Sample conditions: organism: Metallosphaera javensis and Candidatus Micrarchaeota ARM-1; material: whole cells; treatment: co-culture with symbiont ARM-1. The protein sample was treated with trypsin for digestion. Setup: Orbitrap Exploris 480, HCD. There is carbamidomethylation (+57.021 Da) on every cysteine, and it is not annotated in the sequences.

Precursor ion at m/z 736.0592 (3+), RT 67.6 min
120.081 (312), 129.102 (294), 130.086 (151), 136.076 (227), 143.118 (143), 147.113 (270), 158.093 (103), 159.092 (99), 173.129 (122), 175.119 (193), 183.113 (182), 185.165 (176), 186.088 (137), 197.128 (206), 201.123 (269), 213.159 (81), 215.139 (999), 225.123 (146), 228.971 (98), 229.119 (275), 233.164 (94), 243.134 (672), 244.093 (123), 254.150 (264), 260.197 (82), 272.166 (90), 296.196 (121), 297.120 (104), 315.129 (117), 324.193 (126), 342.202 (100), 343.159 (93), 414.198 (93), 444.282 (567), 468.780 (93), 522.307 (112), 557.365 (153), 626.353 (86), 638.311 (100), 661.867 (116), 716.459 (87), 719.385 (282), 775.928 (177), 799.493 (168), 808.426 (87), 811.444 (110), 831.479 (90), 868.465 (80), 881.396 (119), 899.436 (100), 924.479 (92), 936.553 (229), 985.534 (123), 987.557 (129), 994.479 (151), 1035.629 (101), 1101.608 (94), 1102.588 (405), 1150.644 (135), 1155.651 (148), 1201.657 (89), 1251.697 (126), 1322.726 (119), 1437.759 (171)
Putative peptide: ELVENALDATDVHEILPSIK (very high)
PTMs: none
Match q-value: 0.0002
Neutral mass: 2205.156 Da
Marked peaks:
a2: 215.14
b2: 243.13
y4: 444.28
y1-H2O: 129.10
y13^2: 719.39
internal-VE: 229.12
y1: 147.11
internal-SI: 201.12
y8: 936.55
internal-SI-H2O: 183.11
y14^2: 775.93
internal-LV-CO: 185.17
y13: 1437.76
y7: 799.49
y5: 557.37
y1-NH3: 130.09
b2-H2O: 225.12
internal-NA: 186.09
y10: 1150.64
y11: 1251.70
b3-H2O: 324.19
internal-EN: 244.09
internal-SI-CO: 173.13
y12: 1322.73
internal-ENA: 315.13
y12^2: 661.87
y15^2: 811.44
internal-ENA-H2O: 297.12
internal-NA-CO: 158.09
y9: 1035.63
b6-H2O: 638.31
b3: 342.20
y8^2: 468.78
internal-VENA: 414.20
internal-VEN: 343.16
y17-NH3^2: 924.48
y11^2: 626.35
y2: 260.20
internal-LV: 213.16
y16^2: 868.47